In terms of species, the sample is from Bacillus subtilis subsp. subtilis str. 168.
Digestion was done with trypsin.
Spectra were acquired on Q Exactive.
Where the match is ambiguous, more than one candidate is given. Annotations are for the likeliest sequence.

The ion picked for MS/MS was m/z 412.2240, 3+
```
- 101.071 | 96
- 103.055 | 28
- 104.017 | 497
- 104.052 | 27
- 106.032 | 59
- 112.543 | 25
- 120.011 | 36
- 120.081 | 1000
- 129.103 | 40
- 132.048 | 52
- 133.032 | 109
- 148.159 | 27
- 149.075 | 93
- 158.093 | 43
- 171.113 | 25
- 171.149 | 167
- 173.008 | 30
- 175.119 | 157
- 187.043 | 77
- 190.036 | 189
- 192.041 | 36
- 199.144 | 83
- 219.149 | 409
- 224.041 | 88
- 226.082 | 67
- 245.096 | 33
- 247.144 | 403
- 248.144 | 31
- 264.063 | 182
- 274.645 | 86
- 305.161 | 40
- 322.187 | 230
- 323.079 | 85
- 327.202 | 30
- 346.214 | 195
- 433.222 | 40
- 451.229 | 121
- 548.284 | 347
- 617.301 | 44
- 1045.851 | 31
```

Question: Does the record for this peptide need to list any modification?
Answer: None to report.

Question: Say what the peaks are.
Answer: 175.119: y1, 322.187: y2, 451.229: y3, 548.284: y4, 274.645: y4++, 247.144: b2, 346.214: b3, 158.093: y1-NH3, 305.161: y2-NH3, 433.222: y3-H2O, 219.149: a2, 171.149: internal VV-CO, 199.144: internal VV, 327.202: internal VVQ, 101.071: Q immonium, 120.081: F immonium

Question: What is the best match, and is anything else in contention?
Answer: FVVVQNPEFR
Conf.: 99%